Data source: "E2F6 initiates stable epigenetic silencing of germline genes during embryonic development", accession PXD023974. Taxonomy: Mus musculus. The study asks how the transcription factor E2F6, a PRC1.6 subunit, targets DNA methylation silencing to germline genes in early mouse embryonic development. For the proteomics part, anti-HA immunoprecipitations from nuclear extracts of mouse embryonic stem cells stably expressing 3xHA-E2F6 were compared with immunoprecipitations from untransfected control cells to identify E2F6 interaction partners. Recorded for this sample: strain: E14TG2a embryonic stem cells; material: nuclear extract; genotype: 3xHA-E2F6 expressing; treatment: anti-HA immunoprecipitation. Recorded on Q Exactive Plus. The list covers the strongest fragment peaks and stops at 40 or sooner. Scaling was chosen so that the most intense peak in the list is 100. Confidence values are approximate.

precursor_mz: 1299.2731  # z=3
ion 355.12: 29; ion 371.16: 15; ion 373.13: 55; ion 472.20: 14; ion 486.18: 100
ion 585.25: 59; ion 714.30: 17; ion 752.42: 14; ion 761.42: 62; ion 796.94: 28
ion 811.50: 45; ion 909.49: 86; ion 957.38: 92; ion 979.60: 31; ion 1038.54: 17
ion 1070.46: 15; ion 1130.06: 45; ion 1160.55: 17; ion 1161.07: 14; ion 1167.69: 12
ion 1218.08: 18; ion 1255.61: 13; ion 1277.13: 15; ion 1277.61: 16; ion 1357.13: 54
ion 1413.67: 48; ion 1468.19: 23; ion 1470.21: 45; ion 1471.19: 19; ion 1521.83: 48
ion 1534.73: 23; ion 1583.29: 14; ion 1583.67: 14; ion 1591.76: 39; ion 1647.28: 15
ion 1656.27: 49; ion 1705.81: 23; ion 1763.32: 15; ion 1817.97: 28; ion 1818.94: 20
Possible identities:
1) [Acetyl]-AEQDVENELLDYDEDEEPQAPQESTPAPPKKDVK - 99%
Molecular formula: C166H255N41O67
Calculated monoisotopic mass: 3894.7807 Da
Mass error: +4.3 ppm
Intensity explained: 83%
Organism: Mus musculus
Precursor neutral mass: 3894.797 Da
Identified fragments:
* 811.50 = y7
* 979.60 = y9
* 1521.83 = y14
* 761.42 = y14^2
* 796.94 = y15^2
* 1817.97 = y17
* 909.49 = y17^2
* 1038.54 = y19^2
* 1218.08 = y22^2
* 1357.13 = y24^2
* 1413.67 = y25^2
* 1470.21 = y26^2
* 1534.73 = y27^2
* 1591.76 = y28^2
* 1656.27 = y29^2
* 1705.81 = y30^2
* 1763.32 = y31^2
* 371.16 = b3
* 486.18 = b4
* 585.25 = b5
* 714.30 = b6
* 957.38 = b8
* 1070.46 = b9
* 752.42 = y14-H2O^2
* 1647.28 = y29-H2O^2
* 355.12 = internal-EQD-H2O
* 373.13 = internal-EQD
* 472.20 = internal-EQDV